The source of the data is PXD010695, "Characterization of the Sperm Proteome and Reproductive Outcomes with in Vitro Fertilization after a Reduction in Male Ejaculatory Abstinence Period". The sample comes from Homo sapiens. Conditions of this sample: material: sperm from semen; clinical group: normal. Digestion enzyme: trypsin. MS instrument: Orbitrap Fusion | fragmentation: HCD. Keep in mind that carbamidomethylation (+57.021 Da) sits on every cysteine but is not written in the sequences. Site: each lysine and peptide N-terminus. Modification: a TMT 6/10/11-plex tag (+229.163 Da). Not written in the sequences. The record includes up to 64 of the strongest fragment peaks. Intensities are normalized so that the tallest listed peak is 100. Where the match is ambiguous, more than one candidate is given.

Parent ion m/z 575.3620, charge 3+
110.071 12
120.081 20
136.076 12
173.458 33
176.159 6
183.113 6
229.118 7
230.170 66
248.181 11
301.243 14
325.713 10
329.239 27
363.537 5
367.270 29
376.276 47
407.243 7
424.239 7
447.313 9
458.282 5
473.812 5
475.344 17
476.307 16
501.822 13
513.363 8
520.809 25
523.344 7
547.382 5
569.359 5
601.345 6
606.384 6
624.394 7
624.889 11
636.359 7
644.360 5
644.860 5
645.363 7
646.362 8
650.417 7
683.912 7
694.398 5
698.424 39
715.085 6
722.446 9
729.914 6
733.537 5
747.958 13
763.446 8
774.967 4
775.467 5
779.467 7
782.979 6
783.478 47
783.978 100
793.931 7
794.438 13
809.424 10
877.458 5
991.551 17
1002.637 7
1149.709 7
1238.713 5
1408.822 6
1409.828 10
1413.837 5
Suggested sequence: VFVFGPDKK (confident)
Modifications: only the fixed ones
Molecular formula: C75[13C]12H137N14[15N]3O18
Calculated monoisotopic mass: 1723.0641 Da
Error: +0.0 ppm
Explained intensity: 40%
Bond coverage: 7 of 8
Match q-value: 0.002
Source protein: Peroxiredoxin-6 (PRDX6, P30041)
Precursor neutral mass: 1723.064 Da
Termini: one end was not made by the enzyme
Marked peaks:
y1	376.276
y2	733.537
y2++	367.270
y5	1002.637
y5++	501.822
y6	1149.709
y7++	624.889
y8++	698.424
b1	329.239
b2	476.307
b4	722.446
b5	779.467
b7	991.551
a1	301.243
a3	547.382
parent-H2O+++	569.359
F immonium	120.081
intact tag	230.170